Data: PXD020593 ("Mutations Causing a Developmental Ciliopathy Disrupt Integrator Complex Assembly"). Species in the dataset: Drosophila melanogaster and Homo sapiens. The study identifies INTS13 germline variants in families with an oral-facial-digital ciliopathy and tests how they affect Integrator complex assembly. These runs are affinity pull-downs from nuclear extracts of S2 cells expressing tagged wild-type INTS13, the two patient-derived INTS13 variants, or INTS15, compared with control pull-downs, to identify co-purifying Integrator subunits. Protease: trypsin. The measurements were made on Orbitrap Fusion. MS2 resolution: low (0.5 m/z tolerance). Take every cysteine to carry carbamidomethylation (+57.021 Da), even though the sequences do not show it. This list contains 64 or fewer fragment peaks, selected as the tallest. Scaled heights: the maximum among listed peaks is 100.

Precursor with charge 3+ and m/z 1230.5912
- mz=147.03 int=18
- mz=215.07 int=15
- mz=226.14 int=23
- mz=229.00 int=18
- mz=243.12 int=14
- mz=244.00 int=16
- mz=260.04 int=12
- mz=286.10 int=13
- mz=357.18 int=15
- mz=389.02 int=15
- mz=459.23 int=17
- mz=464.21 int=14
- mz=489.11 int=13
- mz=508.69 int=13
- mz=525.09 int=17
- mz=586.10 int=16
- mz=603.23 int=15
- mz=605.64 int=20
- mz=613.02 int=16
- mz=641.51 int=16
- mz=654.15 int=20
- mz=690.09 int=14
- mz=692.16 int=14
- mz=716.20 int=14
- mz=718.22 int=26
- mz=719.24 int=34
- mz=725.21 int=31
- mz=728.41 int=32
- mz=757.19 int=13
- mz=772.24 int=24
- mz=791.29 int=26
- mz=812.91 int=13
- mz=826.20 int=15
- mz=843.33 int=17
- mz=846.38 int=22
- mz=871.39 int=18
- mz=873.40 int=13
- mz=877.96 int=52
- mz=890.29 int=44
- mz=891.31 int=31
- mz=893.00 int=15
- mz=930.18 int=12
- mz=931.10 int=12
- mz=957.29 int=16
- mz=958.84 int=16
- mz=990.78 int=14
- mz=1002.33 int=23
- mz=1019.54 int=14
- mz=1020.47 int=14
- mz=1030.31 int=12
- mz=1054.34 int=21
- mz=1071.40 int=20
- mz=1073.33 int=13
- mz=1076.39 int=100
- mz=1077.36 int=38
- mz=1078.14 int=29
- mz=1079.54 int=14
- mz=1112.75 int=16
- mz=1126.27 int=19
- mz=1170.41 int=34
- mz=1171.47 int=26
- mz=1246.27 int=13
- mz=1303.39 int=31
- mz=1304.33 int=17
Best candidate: LGEPQEATSSAVELENVGFSDLLGGLGEGDDDDLLK (probable, 90%)
Modifications: none | Chemical formula: C157H249N39O63 | Precursor error: +1.0 ppm | Protein: HL01030p (Lpt, Q9W1H0) | Organism: Drosophila melanogaster | Measured neutral mass: 3688.752 Da
Ions assigned:
- 1076.39: y10
- 877.96: b17^2
- 890.29: y8
- 1077.36: y10 13C
- 1170.41: b12
- 1303.39: y13
- 725.21: b7
- 891.31: y8 13C
- 1171.47: b12 13C
- 718.22: y6
- 1002.33: y9-NH3
- 1054.34: b11-NH3
- 654.15: b6
- 1071.40: b11
- 147.03: y1
- 1304.33: y13 13C
- 525.09: b5
- 826.20: b8
- 603.23: y5
- 260.04: y2